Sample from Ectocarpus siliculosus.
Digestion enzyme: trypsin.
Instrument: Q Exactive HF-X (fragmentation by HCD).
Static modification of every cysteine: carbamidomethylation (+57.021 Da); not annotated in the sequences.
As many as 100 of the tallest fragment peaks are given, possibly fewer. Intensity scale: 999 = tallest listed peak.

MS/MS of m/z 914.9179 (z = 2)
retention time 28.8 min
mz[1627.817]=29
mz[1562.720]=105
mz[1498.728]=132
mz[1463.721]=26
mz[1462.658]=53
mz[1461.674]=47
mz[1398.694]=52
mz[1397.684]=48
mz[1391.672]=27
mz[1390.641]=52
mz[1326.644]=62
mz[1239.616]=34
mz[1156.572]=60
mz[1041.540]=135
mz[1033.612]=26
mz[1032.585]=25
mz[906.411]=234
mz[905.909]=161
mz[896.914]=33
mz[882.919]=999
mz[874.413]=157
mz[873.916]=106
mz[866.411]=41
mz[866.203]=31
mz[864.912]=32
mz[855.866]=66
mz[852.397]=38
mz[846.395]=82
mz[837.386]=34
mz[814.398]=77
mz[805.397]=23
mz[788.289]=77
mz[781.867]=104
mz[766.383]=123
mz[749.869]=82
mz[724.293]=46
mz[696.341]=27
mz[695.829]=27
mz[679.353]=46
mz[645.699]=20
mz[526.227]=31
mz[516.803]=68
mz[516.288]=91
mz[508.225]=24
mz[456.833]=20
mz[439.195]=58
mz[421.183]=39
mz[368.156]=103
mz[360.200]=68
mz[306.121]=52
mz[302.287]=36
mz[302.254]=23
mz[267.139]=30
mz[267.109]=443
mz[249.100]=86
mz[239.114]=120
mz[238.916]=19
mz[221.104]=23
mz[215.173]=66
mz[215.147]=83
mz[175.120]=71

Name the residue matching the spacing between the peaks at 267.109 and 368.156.
The residue mass of threonine (T) is 101.048, which matches the gap of 101.047.

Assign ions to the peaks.
y1: 175.12
a2: 239.11
b2-H2O: 249.10
b2: 267.11
y3: 360.20
b3: 368.16
b4-H2O: 421.18
b4: 439.20
y5: 516.29
b5: 526.23
y6: 679.35
y12 2+: 695.83
b7-CH4SO: 724.29
y14-CH4SO 2+: 749.87
y7: 766.38
y14 2+: 781.87
b7: 788.29
y15-H2O 2+: 837.39
y15 2+: 846.40
precursor-CH4SO 2+: 882.92
precursor-H2O 2+: 905.91
precursor-NH3 2+: 906.41
y9: 1041.54
y10: 1156.57
y11-CH4SO: 1239.62
y12-CH4SO: 1326.64
y12: 1390.64
y13-CH4SO: 1397.68
y13-CH4SO isotope: 1398.69
y13: 1461.67
y14-CH4SO: 1498.73
y14: 1562.72

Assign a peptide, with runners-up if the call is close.
- HETASM(ox)DKFSYGVANR (99%)

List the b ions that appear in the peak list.
b2, b3, b4, b5 and b7.

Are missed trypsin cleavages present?
1, on the C-terminal side of K8.

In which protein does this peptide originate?
Glutamine synthetase (Esi_0188_0004, D7FPA6), residues 306 to 321; number of other genes with the same peptide: 1.

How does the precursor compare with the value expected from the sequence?
With a calculated m/z of 914.9178, the error comes to +0.1 ppm.